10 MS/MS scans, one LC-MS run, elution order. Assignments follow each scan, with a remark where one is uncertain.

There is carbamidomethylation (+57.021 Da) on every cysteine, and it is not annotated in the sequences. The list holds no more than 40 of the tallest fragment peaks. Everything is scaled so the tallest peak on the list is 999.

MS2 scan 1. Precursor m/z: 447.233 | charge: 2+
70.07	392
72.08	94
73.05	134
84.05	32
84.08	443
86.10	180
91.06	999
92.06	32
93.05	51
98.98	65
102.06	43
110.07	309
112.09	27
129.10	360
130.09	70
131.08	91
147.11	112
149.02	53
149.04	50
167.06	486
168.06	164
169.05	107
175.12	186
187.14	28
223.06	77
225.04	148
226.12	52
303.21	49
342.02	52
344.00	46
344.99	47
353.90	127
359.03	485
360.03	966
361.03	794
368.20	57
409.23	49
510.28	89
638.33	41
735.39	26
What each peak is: 175.12 (y1), 409.23 (y3), 510.28 (y4), 638.33 (y5), 735.39 (y6), 368.20 (y6^2), 131.08 (a2), 70.07 (imm(P)), 84.05 (imm(Q-NH3)), 110.07 (imm(H)), 112.09 (imm(R-NH3))
ID: SAPQTPHR
Confidence: high, 99%
Matched intensity: 17%
Observed mass: 892.451 Da

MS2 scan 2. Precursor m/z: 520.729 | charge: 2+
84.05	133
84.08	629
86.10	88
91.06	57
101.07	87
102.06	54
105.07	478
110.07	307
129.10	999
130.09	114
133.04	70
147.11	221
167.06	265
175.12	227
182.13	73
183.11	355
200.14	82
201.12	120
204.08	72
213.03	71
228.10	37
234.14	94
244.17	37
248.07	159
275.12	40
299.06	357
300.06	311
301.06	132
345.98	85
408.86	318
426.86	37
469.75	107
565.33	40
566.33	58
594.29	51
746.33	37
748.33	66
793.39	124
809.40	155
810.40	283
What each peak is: 147.11 (y1), 234.14 (y2), 594.29 (y5), 793.39 (y7), 248.07 (b2), 129.10 (y1-H2O), 130.09 (y1-NH3), 84.05 (imm(Q-NH3)), 84.08 (imm(K-NH3)), 86.10 (imm(L/I)), 101.07 (imm(Q)), 133.04 (imm(C(cam)))
ID: SCAQSCISK
Confidence: fairly high, 90%
Matched intensity: 39%
Observed mass: 1039.443 Da

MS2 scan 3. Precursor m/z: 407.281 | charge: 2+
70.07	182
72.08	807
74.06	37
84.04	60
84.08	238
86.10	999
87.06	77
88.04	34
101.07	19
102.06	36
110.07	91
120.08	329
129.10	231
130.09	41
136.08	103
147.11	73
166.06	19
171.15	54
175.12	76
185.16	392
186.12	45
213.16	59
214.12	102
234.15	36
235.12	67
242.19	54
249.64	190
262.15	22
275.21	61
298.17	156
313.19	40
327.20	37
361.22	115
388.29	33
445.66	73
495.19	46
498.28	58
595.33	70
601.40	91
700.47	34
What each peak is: 147.11 (y1), 275.21 (y2), 388.29 (y3), 601.40 (y5), 700.47 (y6), 213.16 (b2), 327.20 (b3), 129.10 (y1-H2O), 130.09 (y1-NH3), 185.16 (a2), 186.12 (internal-VN-CO), 214.12 (internal-VN), 242.19 (internal-LK), 313.19 (internal-VNV), 72.08 (imm(V)), 84.08 (imm(K-NH3)), 86.10 (imm(L/I)), 87.06 (imm(N))
ID: IVNVLKK
Confidence: high, 99%
Matched intensity: 65%
Observed mass: 812.547 Da

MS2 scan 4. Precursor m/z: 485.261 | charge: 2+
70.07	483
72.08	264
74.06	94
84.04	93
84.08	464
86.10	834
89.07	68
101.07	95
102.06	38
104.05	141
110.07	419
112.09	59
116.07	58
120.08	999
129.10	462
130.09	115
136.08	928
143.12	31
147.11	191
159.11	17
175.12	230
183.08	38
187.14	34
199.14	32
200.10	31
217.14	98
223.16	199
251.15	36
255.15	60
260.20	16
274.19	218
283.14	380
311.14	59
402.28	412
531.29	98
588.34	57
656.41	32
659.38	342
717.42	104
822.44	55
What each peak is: 147.11 (y1), 402.28 (y3), 588.34 (y5), 659.38 (y6), 822.44 (y7), 311.14 (b2), 129.10 (y1-H2O), 130.09 (y1-NH3), 283.14 (a2), 72.08 (imm(V)), 84.08 (imm(K-NH3)), 112.09 (imm(R-NH3)), 120.08 (imm(F)), 136.08 (imm(Y))
ID: FYAADVRK
Confidence: high, 99%
Matched intensity: 57%
Observed mass: 968.507 Da

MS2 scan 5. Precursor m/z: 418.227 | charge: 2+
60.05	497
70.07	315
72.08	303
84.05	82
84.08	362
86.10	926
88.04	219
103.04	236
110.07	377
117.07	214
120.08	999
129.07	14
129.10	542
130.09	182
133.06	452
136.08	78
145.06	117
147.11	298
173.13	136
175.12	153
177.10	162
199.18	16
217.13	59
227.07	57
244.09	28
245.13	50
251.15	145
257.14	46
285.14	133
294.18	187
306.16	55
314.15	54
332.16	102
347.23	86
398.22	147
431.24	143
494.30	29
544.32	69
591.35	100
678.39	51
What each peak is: 147.11 (y1), 294.18 (y2), 431.24 (y3), 544.32 (y4), 145.06 (b2), 129.10 (y1-H2O), 130.09 (y1-NH3), 60.05 (a1), 117.07 (a2), 251.15 (internal-LH), 257.14 (internal-HF-CO), 285.14 (internal-HF), 398.22 (internal-FLH), 84.08 (imm(K-NH3)), 86.10 (imm(L/I)), 110.07 (imm(H)), 120.08 (imm(F))
ID: SGFLHFK
Confidence: high, 99%
Matched intensity: 65%
Observed mass: 834.439 Da

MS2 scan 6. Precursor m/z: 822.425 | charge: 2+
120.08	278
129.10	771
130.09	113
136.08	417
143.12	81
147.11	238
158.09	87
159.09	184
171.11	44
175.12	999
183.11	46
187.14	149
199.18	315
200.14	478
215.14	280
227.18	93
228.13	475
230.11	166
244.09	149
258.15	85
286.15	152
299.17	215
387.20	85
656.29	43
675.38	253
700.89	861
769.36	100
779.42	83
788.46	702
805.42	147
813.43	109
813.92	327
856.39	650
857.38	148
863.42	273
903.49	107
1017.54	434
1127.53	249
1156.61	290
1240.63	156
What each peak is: 175.12 (y1), 675.38 (y6), 788.46 (y7), 903.49 (y8), 1017.54 (y9), 700.89 (y12^2), 244.09 (b3), 856.39 (b8), 1127.53 (b11), 1240.63 (b12), 158.09 (y1-NH3), 286.15 (y2-NH3), 387.20 (y3-NH3), 1156.61 (y10-NH3), 813.43 (precursor-H2O^2), 813.92 (precursor-NH3^2), 187.14 (internal-LT-CO), 200.14 (internal-NI-CO), 215.14 (internal-LT), 228.13 (internal-NI), 230.11 (internal-TQ)
ID: GADNIRNDISALTQR
Confidence: high, 99%
Matched intensity: 66%
Observed mass: 1642.835 Da

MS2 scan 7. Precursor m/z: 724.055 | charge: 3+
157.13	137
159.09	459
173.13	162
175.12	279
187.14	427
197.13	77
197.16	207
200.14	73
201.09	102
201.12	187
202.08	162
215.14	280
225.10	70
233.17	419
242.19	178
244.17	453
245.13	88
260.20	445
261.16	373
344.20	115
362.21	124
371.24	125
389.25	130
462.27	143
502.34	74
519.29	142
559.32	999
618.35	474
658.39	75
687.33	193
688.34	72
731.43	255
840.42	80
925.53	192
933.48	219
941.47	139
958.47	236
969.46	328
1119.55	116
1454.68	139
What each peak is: 260.20 (y2), 618.35 (y6), 731.43 (y7), 925.53 (y9), 1454.68 (y14), 242.19 (b2), 389.25 (b3), 502.34 (b4), 371.24 (b3-H2O), 344.20 (internal-FLT-H2O), 362.21 (internal-FLT)
ID: KLFLTIDANNDGHLSAAELK
Confidence: fairly high, 90%
Matched intensity: 25%
Observed mass: 2169.143 Da

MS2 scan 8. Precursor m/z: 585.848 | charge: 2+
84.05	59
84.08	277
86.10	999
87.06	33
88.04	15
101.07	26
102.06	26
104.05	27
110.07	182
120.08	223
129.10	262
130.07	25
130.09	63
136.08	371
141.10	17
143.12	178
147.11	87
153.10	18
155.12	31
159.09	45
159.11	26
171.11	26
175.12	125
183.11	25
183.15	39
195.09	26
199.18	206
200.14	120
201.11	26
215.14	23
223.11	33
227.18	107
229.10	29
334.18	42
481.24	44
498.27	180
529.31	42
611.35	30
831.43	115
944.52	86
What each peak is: 175.12 (y1), 498.27 (y4), 611.35 (y5), 831.43 (y7), 944.52 (y8), 529.31 (y9^2), 227.18 (b2), 481.24 (y4-NH3), 199.18 (a2), 143.12 (internal-LG-CO), 171.11 (internal-LG), 334.18 (internal-LGY), 84.05 (imm(E-H2O)), 86.10 (imm(L/I)), 102.06 (imm(E)), 136.08 (imm(Y))
ID: LLLGYLPPER
Confidence: high, 99%
Matched intensity: 61%
Observed mass: 1169.681 Da

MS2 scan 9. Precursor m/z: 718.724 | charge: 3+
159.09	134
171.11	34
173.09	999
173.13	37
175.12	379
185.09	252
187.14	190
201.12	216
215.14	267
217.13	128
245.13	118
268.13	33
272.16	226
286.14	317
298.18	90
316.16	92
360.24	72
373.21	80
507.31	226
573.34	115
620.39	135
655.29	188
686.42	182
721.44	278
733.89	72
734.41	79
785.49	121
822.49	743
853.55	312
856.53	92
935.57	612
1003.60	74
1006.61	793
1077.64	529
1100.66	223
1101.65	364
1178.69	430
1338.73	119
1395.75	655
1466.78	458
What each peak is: 175.12 (y1), 360.24 (y3), 507.31 (y4), 620.39 (y5), 721.44 (y6), 822.49 (y7), 935.57 (y8), 1006.61 (y9), 1077.64 (y10), 1178.69 (y11), 1338.73 (y12), 1395.75 (y13), 1466.78 (y14), 733.89 (y14^2), 173.09 (b2), 272.16 (b3), 373.21 (b4), 171.11 (internal-AV), 173.13 (internal-VT-CO), 187.14 (internal-TL-CO), 201.12 (internal-VT), 215.14 (internal-TL)
ID: TAVTTTLAGCTAALTTLFGKR
Confidence: high, 99%
Matched intensity: 72%
Observed mass: 2153.150 Da

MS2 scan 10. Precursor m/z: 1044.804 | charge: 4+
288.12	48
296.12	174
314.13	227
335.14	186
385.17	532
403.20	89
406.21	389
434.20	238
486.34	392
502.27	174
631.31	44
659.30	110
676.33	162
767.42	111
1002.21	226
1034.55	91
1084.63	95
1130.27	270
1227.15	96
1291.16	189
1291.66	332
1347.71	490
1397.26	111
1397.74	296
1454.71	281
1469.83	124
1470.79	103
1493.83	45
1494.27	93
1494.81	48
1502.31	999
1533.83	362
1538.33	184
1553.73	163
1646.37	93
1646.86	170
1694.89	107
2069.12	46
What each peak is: 486.34 (y4), 1533.83 (y14), 767.42 (y14^2), 1034.55 (y19^2), 1291.16 (y23^2), 1347.71 (y24^2), 1502.31 (y27^2), 434.20 (b4), 676.33 (b6), 659.30 (b6-NH3), 406.21 (a4), 288.12 (internal-SEA), 296.12 (internal-PSE-H2O), 314.13 (internal-PSE), 335.14 (internal-GNY), 385.17 (internal-PSEA), 1291.66 (y23^2 M+1)
ID: VGNYIEIPSEAPLVIENNRPPPGWPSSGSIKFEDVVLR
Confidence: low, 60%
Observed mass: 4175.187 Da

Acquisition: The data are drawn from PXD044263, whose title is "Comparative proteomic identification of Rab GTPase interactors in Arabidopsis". The sample derives from Arabidopsis thaliana. Sample conditions: strain: Col-0; material: roots; treatment: naphthyl acetic acid; dose: 5 µM; time: 3 days after treatment (17 days growth); medium: 0.3x Murashige and Skoog, 1% sucrose, liquid; extract: anti-GFP co-immunoprecipitation of crosslinked microsomes. Peptides were produced with trypsin as the protease. Source instrument: Q Exactive.